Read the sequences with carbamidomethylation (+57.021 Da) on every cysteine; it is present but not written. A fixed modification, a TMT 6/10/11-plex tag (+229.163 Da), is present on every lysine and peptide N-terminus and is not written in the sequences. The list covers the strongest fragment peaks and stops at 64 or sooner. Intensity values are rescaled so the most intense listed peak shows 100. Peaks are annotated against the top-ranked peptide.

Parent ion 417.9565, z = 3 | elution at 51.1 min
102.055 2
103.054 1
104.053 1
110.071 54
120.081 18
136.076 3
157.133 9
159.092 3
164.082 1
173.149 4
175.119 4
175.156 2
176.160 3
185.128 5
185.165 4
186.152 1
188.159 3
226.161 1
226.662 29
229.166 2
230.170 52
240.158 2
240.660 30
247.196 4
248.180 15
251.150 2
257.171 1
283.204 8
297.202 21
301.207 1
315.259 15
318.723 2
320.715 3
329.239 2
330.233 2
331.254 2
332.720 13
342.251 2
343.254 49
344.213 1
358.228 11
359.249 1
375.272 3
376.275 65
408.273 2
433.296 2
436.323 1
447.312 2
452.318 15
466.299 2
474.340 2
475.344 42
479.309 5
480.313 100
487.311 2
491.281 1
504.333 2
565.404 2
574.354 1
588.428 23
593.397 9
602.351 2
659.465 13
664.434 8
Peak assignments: 480.31 (b_2), 376.28 (y_1), 110.07 (imm(H)), 230.17 (whole tag), 343.25 (b_1), 475.34 (y_2), 240.66 (b_2++), 588.43 (y_3), 297.20 (b_3++), 315.26 (a_1), 452.32 (a_2), 332.72 (b_4++), 659.47 (y_4), 157.13 (int. LA-CO), 593.40 (b_3), 664.43 (b_4), 185.13 (int. LA), 330.23 (y_4++), 565.40 (a_3), 251.15 (int. HL), 359.25 (y_1-NH3)
Hits:
1. LHLALVK 99%
Mods: only the fixed ones | Chemical formula: C54[13C]8H108N12[15N]2O12 | Theoretical neutral mass: 1250.8480 Da | Explained intensity: 76% | Source protein: PDS5 cohesin associated factor A (PDS5A, A0A669F7D6) | Position in protein: 929-935 | Observed mass: 1250.848 Da

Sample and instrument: Organism: Oreochromis niloticus niloticus. Conditions of this sample: fraction: 10. Protein digestion was performed with trypsin. Instrument = Q Exactive; fragmentation = HCD.